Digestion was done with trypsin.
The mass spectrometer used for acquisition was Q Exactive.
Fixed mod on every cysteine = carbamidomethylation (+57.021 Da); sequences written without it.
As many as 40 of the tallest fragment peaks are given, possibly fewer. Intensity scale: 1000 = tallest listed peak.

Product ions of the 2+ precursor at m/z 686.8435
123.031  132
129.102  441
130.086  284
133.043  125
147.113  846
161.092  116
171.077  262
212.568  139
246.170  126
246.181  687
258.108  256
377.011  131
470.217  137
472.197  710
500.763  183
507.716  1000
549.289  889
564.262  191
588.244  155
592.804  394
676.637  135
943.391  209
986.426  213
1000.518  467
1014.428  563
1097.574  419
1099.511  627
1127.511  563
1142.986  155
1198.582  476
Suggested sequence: STSPPNHAEAIVK and a sodium ion in place of a proton (+21.982 Da), position not fixed by the fragments, probability 90%
Neutral mass: 1371.672 Da
Peak annotations:
147.113 y1 +K
246.181 y2 +V
1000.518 y9
500.763 y9++
1097.574 y10 +P
549.289 y10++
592.804 y11++ +S
943.391 b9
472.197 b9++
1014.428 b10 +A
507.716 b10++
1127.511 b11 +I
564.262 b11++
129.102 y1-H2O
130.086 y1-NH3
171.077 b2-H2O
258.108 b3-H2O
161.092 a2
986.426 a10
1099.511 a11